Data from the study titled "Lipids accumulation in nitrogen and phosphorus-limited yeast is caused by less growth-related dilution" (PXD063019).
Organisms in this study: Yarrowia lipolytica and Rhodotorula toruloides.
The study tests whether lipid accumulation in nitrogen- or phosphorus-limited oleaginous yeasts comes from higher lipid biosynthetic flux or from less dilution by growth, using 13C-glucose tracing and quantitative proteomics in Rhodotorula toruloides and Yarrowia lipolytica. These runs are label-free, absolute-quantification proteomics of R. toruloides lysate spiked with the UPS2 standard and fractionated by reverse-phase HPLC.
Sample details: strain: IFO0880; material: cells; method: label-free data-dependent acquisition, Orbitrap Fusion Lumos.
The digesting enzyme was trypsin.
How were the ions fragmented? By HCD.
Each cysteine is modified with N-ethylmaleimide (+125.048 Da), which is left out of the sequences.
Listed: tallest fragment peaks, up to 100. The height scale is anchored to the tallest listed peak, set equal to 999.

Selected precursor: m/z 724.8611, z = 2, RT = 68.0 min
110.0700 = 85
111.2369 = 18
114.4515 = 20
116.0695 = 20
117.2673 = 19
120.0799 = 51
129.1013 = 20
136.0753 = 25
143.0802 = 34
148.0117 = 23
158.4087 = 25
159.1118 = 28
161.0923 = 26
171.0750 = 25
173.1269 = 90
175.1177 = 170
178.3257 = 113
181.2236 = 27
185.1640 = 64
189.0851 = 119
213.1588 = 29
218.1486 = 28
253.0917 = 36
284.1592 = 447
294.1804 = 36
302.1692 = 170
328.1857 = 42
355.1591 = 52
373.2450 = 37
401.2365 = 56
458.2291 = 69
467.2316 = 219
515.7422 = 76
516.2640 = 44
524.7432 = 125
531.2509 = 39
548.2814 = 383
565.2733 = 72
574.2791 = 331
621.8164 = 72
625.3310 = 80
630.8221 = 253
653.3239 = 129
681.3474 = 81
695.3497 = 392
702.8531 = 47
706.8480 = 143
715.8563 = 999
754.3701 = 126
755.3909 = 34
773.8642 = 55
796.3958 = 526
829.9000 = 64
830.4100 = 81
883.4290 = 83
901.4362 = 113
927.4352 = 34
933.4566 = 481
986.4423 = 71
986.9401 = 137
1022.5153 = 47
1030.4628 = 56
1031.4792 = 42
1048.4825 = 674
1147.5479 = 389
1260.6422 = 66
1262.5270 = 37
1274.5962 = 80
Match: STIVDHTFPFER
Est. probability: 0.99
Chemical formula: C66H97N17O20; Share of listed intensity explained: 84%; Bonds covered: 9 of 11; Order taken from the database: P9-E11
Ion assignments:
mz,ion
175.1177,y1
548.2814,y4
695.3497,y5
796.3958,y6
933.4566,y7
467.2316,y7++
1048.4825,y8
524.7432,y8++
1147.5479,y9
574.2791,y9++
1260.6422,y10
630.8221,y10++
681.3474,y11++
189.0851,b2
302.1692,b3
401.2365,b4
516.2640,b5
653.3239,b6
754.3701,b7
901.4362,b8
1274.5962,b11
531.2509,y4-NH3
458.2291,y7-H2O++
1030.4628,y8-H2O
515.7422,y8-H2O++
565.2733,y9-H2O++
621.8164,y10-H2O++
171.0750,b2-H2O
284.1592,b3-H2O
883.4290,b8-H2O
161.0923,a2
373.2450,a4
625.3310,a6
715.8563,parent-H2O++
185.1640,internal IV-CO
213.1588,internal IV
253.0917,internal DH
328.1857,internal IVD
110.0700,Imm-H
120.0799,Imm-F